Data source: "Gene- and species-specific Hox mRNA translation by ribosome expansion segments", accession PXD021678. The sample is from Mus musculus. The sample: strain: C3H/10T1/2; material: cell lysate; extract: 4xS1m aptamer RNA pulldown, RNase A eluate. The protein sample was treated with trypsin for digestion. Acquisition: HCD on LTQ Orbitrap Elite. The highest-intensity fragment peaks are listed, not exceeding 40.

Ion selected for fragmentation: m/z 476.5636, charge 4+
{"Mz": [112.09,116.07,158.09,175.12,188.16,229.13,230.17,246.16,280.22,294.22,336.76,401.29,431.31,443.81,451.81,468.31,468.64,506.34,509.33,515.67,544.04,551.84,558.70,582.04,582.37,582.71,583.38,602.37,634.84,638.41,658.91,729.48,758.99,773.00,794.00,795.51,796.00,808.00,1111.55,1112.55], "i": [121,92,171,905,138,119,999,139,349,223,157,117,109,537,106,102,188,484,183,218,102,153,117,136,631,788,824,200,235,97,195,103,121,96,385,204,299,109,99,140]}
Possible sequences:
* [+229.1629]-K[+229.1629]LTTDGK[+229.1629]LIAR	99%
Molecular formula: C77[13C]12H158N19[15N]3O22
Theoretical neutral mass: 1902.2235 Da
Precursor error: +1.0 ppm
Backbone bonds with an ion: 8 of 10
Species: Mus musculus
Observed mass: 1902.225 Da
Order not shown by the fragments: G6-L8
Fragment ions: 112.09 imm R-17 | 158.09 y1-17 | 175.12 y1 | 229.13 y2-17 | 230.17 whole tag | 246.16 y2 | 294.22 b1(2+) | 401.29 b3(2+) | 443.81 y6(2+) | 451.81 b4(2+) | 509.33 b5(2+) | 515.67 b8(3+) | 551.84 y8(2+) | 602.37 y9(2+) | 658.91 y10(2+) | 773.00 b8(2+)